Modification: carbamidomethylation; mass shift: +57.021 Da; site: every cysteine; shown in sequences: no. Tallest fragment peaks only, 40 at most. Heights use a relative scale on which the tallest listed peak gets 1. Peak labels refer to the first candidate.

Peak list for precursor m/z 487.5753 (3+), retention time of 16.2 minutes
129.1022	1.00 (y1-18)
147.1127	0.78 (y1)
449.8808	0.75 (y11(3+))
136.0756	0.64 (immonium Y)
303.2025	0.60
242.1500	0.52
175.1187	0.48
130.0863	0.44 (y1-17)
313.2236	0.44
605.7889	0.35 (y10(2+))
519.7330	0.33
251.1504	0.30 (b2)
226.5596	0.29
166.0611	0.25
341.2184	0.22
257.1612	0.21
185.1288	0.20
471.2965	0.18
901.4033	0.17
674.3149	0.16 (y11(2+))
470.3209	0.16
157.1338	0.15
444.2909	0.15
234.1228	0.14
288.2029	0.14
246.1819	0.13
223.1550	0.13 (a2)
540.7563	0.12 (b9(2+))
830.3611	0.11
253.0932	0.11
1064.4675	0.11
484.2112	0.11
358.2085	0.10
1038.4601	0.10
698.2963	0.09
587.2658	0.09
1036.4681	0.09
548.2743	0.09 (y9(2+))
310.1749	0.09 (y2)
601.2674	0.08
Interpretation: LHDENVRSEAYK (confidence 99%)
Molecular formula: C62H97N19O22; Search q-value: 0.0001; Source protein: Uncharacterized protein (Ferpe_1893, H9UEJ9); Species: Fervidobacterium pennivorans; Precursor neutral mass: 1459.704 Da; Order taken from the database: E4-E9

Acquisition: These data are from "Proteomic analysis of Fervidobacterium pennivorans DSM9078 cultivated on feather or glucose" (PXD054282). The biological source of the sample is Fervidobacterium pennivorans DSM 9078. Conditions of this sample: strain: DSM 9078; genome: CP003260. Proteins were subjected to digestion with trypsin. Recorded on Orbitrap Exploris 480.